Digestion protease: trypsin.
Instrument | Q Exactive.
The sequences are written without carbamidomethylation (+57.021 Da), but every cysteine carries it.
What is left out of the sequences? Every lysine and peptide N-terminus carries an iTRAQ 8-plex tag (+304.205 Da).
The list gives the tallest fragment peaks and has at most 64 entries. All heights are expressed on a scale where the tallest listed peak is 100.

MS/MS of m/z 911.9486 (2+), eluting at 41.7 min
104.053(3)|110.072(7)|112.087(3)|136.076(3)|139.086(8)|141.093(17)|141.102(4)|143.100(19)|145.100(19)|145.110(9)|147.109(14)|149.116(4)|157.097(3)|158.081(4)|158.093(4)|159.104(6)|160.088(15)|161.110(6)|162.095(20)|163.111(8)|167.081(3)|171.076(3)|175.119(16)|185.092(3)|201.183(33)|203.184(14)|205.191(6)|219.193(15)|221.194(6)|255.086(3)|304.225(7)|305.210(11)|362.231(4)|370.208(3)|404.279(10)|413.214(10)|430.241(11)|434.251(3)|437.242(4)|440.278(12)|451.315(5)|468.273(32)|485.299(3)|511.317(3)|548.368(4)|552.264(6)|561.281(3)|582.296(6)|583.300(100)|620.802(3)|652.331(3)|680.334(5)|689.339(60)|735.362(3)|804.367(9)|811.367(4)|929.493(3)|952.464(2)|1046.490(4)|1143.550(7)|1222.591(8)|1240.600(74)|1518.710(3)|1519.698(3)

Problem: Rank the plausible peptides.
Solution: YDPPLEDGAMPSAR [very strong, 99%]

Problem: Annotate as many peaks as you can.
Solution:
104.053 → imm. M
112.087 → imm. R-17
136.076 → imm. Y
157.097 → internal-PS-28
158.093 → y1-17
167.081 → internal-PS-18
175.119 → y1
185.092 → internal-PS
305.210 → whole tag
413.214 → y4-17
430.241 → y4
437.242 → internal-PPLE
440.278 → a1
468.273 → b1
552.264 → internal-PPLED
561.281 → y5
583.300 → b2
620.802 → y12(2+)
689.339 → y7
804.367 → y8
1046.490 → y10
1143.550 → y11
1222.591 → y12-18
1240.600 → y12

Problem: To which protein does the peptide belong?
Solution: F-actin-capping protein subunit beta (CAPZB, P47756), residues 79 to 92.

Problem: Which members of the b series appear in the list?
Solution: b1 and b2.

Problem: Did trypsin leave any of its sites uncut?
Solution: Count: 0.

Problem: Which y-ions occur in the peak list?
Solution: y1, y4, y5, y7, y8, y10, y11 and y12.